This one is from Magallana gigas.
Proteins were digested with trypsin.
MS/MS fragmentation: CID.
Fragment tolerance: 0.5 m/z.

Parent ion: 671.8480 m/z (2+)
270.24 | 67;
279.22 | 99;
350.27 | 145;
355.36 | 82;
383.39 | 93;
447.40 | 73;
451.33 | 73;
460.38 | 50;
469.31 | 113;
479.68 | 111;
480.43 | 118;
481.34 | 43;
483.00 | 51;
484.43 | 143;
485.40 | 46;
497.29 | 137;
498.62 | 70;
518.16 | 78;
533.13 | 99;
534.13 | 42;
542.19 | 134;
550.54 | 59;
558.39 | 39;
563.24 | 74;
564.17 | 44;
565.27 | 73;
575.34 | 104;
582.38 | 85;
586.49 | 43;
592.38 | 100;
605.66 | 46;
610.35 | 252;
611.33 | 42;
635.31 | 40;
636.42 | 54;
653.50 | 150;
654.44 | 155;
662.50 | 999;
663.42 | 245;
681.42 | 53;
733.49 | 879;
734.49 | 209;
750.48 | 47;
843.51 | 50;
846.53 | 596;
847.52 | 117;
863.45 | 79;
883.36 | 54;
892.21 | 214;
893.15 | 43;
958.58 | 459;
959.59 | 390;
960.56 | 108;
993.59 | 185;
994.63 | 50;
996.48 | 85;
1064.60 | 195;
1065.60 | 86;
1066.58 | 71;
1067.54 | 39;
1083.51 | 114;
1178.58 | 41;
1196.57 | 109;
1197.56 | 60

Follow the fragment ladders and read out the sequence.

The neutral mass is 1341.681 Da for the 2+ precursor at m/z 671.8480.

The y ions, taken from the C-terminus, build up from water plus a proton (19.018):
y 460.38: +441.36 = unidentified residues
y 575.34: +114.96 = D
y 662.50: +87.16 = S
y 733.49: +70.99 = A
y 846.53: +113.04 = L/I
y 993.59: +147.06 = F
y 1064.60: +71.01 = A
What remains between the final y ion and the whole peptide (MH+)? 278.09 = a gap that fits D + Y, or F + M, or M + M(+15.99) (order open)

b series, reading in from the N-terminus, initial value a proton (1.007):
b2 279.22: +278.21 = a gap that fits D + Y, or F + M, or M + M(+15.99) (order open)
b3 350.27: +71.05 = A
b4 497.29: +147.02 = F
b5 610.35: +113.06 = L/I
b6 681.42: +71.07 = A
b8 883.36: +201.94 = a gap that fits A + M, or D + S, or T + T (order open)
b10 1083.51: +200.15 = a gap that fits A + E, or L/I + S, or T + V (order open)
b11 1196.57: +113.06 = L/I
Gap between the last b ion and the whole peptide (MH+, less water): 128.11 = K/Q

These steps get as far as [278.21]AFLASD[200.15]L(K/Q), leaving the gaps open. L is written for L/I.

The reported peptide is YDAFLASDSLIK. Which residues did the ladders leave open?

Gap 278.21 -> YD (278.090)
Gap 200.15 -> SL (200.116)
The peptide's calculated mass is 1341.682 Da.

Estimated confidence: high, 99%
Peak labels:
279.22  b2
350.27  b3
355.36  y3-H2O
460.38  y4
469.31  a4
497.29  b4
533.13  y10²⁺
558.39  y5-NH3
575.34  y5
582.38  a5
592.38  b5-H2O
610.35  b5
611.33  b5 M+1
662.50  y6
663.42  y6 M+1
681.42  b6
733.49  y7
734.49  y7 M+1
750.48  b7-H2O
846.53  y8
847.52  y8 M+1
883.36  b8
993.59  y9
994.63  y9 M+1
1064.60  y10
1065.60  y10 M+1
1083.51  b10
1178.58  b11-H2O
1196.57  b11
1197.56  b11 M+1